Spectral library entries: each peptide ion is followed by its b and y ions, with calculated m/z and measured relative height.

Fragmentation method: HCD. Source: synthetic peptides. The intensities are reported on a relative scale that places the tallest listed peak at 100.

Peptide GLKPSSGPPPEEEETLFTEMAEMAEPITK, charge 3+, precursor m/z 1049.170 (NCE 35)
147.113	7	y1
171.113	2	b2
242.150	2	b5++
248.160	45	y2
299.208	2	b3
361.245	6	y3
411.229	1	b9++
458.297	100	y4
483.293	1	b5
570.325	5	b6
587.340	11	y5
627.346	3	b7
658.377	10	y6
717.841	1	b14++
724.399	3	b8
749.352	5	y13++
768.365	2	b15++
789.417	13	y7
821.452	4	b9
918.460	9	y8
989.497	10	y9
1047.547	3	b11
1120.538	7	y10
1176.589	3	b12
1249.580	5	y11
1305.632	2	b13
1350.628	5	y12
1434.675	1	b14
1497.696	4	y13
1648.807	1	b16

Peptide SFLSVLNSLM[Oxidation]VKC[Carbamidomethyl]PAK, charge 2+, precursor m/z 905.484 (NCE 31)
147.113	53	y1
235.108	100	b2
315.203	58	y3
348.192	54	b3
435.224	36	b4
475.233	64	y4
534.292	14	b5
582.299	12	y10++
603.328	39	y5
638.841	26	y11++
647.376	11	b6
702.397	17	y6
731.891	20	y13++
788.433	20	y14++
849.432	32	y7
962.516	22	y8
1049.548	37	y9
1163.591	68	y10
1276.675	66	y11
1375.744	18	y12
1462.776	29	y13

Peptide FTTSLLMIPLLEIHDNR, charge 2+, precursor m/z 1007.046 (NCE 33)
175.119	1	y1
249.123	4	b2
289.162	14	y2
350.171	1	b3
404.189	2	y3
437.203	2	b4
505.275	3	y8++
541.248	5	y4
550.287	4	b5
553.801	3	y9++
610.343	1	y10++
654.332	7	y5
663.371	5	b6
732.406	1	y12++
783.374	4	y6
794.412	4	b7
896.458	3	y7
907.496	1	b8
1009.543	3	y8
1106.595	100	y9
1219.679	20	y10
1350.720	22	y11
1463.804	12	y12
1576.888	2	y13
1663.920	1	y14

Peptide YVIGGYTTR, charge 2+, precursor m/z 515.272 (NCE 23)
175.119	1	y1
263.139	58	b2
276.167	1	y2
376.223	7	b3
377.214	2	y3
384.206	20	y7++
433.245	2	b4
433.740	1	y8++
490.266	1	b5
540.278	2	y4
597.299	10	y5
653.329	1	b6
654.321	50	y6
754.377	1	b7
767.405	100	y7
866.473	4	y8

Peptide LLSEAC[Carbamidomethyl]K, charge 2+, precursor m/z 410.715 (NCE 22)
147.113	1	y1
227.175	25	b2
297.631	1	y5++
307.143	2	y2
314.207	1	b3
354.173	2	y6++
378.181	4	y3
443.250	1	b4
507.223	3	y4
514.287	1	b5
594.255	100	y5
674.318	1	b6
707.339	15	y6

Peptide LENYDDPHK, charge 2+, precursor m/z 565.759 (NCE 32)
147.113	6	y1
243.134	52	b2
284.172	12	y2
357.177	15	b3
381.224	89	y3
387.674	4	y6++
444.696	13	y7++
496.251	12	y4
509.217	8	y8++
520.240	2	b4
611.278	24	y5
635.267	1	b5
750.294	3	b6
774.342	29	y6
888.385	100	y7
984.406	2	b8
1017.427	24	y8

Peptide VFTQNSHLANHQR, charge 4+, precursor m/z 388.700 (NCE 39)
175.119	90	y1
220.622	11	y3++
303.178	38	y2
438.233	29	y7++
440.236	29	y3
554.279	32	y4
625.307	100	b11++
625.316	100	y5
738.401	71	y6
875.459	11	y7

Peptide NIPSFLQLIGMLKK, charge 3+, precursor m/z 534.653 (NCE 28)
147.113	7	y1
228.134	12	b2
275.208	4	y2
388.292	2	y3
519.332	1	y4
576.354	10	y5
595.870	3	y10++
639.386	6	y11++
687.913	100	y12++
802.522	4	y7
930.581	6	y8
1043.665	3	y9
1190.733	2	y10
1277.765	2	y11